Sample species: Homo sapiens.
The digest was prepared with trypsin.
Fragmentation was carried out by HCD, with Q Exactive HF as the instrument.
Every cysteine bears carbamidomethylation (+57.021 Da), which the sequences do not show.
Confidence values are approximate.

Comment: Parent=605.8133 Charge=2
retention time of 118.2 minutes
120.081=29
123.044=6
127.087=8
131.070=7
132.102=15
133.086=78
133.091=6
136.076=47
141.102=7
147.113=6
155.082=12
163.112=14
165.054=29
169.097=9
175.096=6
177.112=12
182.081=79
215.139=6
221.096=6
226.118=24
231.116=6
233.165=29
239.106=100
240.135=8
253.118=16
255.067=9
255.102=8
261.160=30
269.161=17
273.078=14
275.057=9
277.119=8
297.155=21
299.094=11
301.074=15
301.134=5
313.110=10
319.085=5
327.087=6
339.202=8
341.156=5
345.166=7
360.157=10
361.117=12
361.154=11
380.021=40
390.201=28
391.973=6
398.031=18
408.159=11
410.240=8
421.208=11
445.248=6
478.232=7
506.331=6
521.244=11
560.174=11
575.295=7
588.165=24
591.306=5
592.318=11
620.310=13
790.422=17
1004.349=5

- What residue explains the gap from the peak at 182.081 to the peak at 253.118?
  Observed 71.037, residue mass 71.037, matched to alanine (A).

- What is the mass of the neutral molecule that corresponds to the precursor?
  Taking the proton mass 1.00728 off the m/z and then multiplying by 2 gives 1209.612 Da.

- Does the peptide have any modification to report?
  No reportable modification.

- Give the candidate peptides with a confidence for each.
  LFEMVLGPAAY
Probability correct: 99%

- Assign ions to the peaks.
  imm F at 120.081, imm Y at 136.076, y1 at 182.081, internal-GPA at 226.118, a2 at 233.165, internal-PAA at 240.135, y2 at 253.118, b2 at 261.160, internal-GPAA at 297.155, internal-LGPA at 339.202, internal-EMV at 360.157, b3 at 390.201, internal-FEM at 408.159, y4 at 421.208, y5 at 478.232, b4 at 521.244, y6 at 591.306, a5 at 592.318, b5 at 620.310, b7 at 790.422

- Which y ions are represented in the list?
  y1, y2, y4, y5 and y6.

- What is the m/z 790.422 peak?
  m/z 790.422, ion b7, the first 7 residues (LFEMVLG), charge 1+.

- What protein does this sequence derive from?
  MICOS complex subunit MIC60 (IMMT, Q16891), residues 85 to 95.